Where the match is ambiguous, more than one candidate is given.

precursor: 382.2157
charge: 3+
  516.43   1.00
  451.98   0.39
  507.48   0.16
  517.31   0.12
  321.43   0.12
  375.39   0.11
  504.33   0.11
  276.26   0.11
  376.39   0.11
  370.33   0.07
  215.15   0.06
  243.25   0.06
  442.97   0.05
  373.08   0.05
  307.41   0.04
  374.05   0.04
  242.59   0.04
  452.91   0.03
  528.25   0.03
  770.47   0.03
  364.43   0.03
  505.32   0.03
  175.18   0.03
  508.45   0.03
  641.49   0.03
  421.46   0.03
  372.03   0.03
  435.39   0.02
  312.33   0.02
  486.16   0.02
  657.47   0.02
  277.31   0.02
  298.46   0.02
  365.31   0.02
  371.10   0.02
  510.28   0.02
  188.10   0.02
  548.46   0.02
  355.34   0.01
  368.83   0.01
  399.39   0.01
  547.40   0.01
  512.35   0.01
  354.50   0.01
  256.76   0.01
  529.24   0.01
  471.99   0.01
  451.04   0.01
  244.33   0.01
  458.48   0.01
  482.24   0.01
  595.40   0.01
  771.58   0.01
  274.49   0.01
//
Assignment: IERLEEVTR
Certainty: 0.99
Lower-ranked matches: -
Mods: none
Formula: C48H85N15O17
Precursor error: +0.4 ppm
Intensity explained: 69%
Bond coverage: 6 of 8
Order not fixed by the main ion series: R3-E5
Fragment assignments: 175.18 -> y1; 215.15 -> a2; 243.25 -> b2; 276.26 -> y2; 321.43 -> b5^2; 375.39 -> y3; 442.97 -> y7-H2O^2; 451.98 -> y7^2; 504.33 -> y4; 505.32 -> y4+i; 507.48 -> y8-H2O^2; 516.43 -> y8^2; 641.49 -> b5; 770.47 -> b6; 771.58 -> b6+i

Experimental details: The study's record names Bathymodiolus thermophilus and Bathymodiolus azoricus. Sample conditions: material: gill tissue. For digestion, trypsin was used. Fragments were measured at unit resolution, so match them within 0.5 m/z.